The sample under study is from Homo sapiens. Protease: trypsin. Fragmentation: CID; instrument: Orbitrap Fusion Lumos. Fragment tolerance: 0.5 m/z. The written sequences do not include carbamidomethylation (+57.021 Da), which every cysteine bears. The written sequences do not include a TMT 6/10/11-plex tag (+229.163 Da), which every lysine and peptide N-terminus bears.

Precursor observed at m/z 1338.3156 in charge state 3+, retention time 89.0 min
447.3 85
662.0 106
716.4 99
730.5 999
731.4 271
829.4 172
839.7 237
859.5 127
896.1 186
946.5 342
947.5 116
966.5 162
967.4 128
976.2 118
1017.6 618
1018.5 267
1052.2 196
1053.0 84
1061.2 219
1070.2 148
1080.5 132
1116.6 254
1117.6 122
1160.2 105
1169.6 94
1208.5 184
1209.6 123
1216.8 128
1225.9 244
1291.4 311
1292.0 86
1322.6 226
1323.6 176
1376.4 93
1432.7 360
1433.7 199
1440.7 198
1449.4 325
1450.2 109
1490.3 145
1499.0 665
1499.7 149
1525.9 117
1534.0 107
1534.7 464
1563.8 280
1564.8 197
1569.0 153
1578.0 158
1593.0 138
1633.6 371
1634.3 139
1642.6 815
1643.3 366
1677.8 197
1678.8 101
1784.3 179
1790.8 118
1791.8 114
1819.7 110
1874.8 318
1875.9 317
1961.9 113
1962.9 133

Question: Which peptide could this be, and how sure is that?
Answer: ENENIHNQNPEELCTSPTLMTSQVASEPGEAK 0.99

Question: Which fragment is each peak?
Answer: 447.3 = y2; 662.0 = b9^2; 716.4 = b4; 730.5 = y5; 731.4 = y5 13C; 829.4 = b5; 839.7 = b12^2; 859.5 = y6; 896.1 = b13^2; 946.5 = y7; 947.5 = y7 13C; 966.5 = b6; 976.2 = b14^2; 1017.6 = y8; 1018.5 = y8 13C; 1061.2 = b16-18^2; 1070.2 = b16^2; 1080.5 = b7; 1116.6 = y9; 1117.6 = y9 13C; 1160.2 = b18-18^2 or y20-17^2; 1208.5 = b8; 1209.6 = b8 13C; 1225.9 = b19^2; 1291.4 = b20^2; 1322.6 = b9; 1323.6 = b9 13C; 1432.7 = y12; 1433.7 = y12 13C; 1449.4 = b23^2; 1499.0 = b24^2; 1534.7 = b25^2; 1563.8 = y13; 1564.8 = y13 13C; 1578.0 = b26^2; 1593.0 = y27^2; 1642.6 = b27^2; 1677.8 = b12; 1678.8 = b12 13C; 1784.3 = b30^2; 1790.8 = b13; 1791.8 = b13 13C; 1874.8 = y16; 1875.9 = y16 13C; 1961.9 = y17; 1962.9 = y17 13C

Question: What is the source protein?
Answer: Bridging integrator 2 (BIN2, Q9UBW5), residues 483 to 514.

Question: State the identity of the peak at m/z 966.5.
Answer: The annotation at m/z 966.5 is b6, which stands for the first 6 residues (ENENIH), charge 1+.

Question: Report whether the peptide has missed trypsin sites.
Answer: None.